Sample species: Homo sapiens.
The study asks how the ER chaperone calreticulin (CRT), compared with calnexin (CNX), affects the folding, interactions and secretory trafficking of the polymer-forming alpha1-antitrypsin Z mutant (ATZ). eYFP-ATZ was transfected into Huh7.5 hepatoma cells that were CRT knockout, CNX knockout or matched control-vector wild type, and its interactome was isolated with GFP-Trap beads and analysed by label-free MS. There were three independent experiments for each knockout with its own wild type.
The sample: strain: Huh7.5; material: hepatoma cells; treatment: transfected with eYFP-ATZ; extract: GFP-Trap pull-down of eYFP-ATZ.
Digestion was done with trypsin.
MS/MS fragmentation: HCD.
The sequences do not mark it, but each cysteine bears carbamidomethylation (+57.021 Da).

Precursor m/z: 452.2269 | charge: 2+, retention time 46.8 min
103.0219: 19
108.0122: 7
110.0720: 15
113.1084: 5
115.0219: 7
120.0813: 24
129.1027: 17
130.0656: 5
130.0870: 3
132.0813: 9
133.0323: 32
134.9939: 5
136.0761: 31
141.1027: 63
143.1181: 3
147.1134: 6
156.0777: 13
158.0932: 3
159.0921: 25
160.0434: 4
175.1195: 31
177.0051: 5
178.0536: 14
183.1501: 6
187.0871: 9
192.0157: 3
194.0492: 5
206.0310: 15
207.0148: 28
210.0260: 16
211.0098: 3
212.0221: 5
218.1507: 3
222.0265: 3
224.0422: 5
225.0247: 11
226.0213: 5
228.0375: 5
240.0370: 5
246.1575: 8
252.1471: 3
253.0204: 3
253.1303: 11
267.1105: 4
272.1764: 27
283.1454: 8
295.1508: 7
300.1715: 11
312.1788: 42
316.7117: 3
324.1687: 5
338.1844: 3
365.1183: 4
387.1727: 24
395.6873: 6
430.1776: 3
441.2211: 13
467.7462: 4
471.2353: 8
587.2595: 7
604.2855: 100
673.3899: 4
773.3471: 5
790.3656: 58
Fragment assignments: y1+ = 147.1134, y5+ = 604.2855, y6+ = 790.3656, y6++ = 395.6873, b2+ = 300.1715, y1-H2O+ = 129.1027, y1-NH3+ = 130.0870, y5-NH3+ = 587.2595, y6-NH3+ = 773.3471, y6-NH3++ = 387.1727, a2+ = 272.1764, W immonium = 159.0921
Hits:
  LWDMNPK | 60%
Measured neutral mass: 902.439 Da